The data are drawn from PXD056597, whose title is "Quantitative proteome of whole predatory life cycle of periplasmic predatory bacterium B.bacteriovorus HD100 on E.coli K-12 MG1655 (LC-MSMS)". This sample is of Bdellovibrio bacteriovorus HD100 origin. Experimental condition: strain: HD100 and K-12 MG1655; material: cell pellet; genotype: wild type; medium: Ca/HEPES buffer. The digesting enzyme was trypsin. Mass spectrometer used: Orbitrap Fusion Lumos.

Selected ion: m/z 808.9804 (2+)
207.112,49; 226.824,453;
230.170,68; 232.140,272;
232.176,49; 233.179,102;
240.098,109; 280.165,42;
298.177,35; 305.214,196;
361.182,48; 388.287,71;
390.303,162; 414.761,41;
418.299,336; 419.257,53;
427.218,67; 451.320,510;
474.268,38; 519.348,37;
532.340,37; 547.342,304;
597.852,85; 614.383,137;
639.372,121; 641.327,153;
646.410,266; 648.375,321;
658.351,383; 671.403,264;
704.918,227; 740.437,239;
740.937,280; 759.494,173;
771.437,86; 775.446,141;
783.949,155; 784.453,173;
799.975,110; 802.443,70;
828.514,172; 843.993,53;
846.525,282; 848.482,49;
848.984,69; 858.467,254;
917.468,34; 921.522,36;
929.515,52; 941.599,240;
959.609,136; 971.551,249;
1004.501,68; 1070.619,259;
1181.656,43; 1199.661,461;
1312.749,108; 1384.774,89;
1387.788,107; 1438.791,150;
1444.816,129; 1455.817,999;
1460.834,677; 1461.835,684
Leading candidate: (+304.21)-IEVLSIPSIEGR
Confidence: very strong
Chemical formula: C66[13C]7H126N16[15N]2O22
Monoisotopic mass: 1615.9470 Da
Precursor mass error: -0.4 ppm
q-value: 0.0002
Protein: Lipoprotein (Bd0803, Q6MPP5)
Protein positions: 109-120
Species: Bdellovibrio bacteriovorus
Neutral mass: 1615.946 Da
Fragment annotation: {"232.140": "y(2)", "361.182": "y(3)", "474.268": "y(4)", "658.351": "y(6)", "771.437": "y(7)", "858.467": "y(8)", "971.551": "y(9)", "1070.619": "y(10)", "1199.661": "y(11)", "418.299": "b(1)", "547.342": "b(2)", "646.410": "b(3)", "759.494": "b(4)", "846.525": "b(5)", "959.609": "b(6)", "641.327": "y(6)-NH3", "1181.656": "y(11)-H2O", "828.514": "b(5)-H2O", "941.599": "b(6)-H2O", "390.303": "a(1)", "519.348": "a(2)", "799.975": "precursor-H2O++", "280.165": "internal-SIP-H2O", "298.177": "internal-SIP", "427.218": "internal-PSIE", "305.214": "cleaved tag"}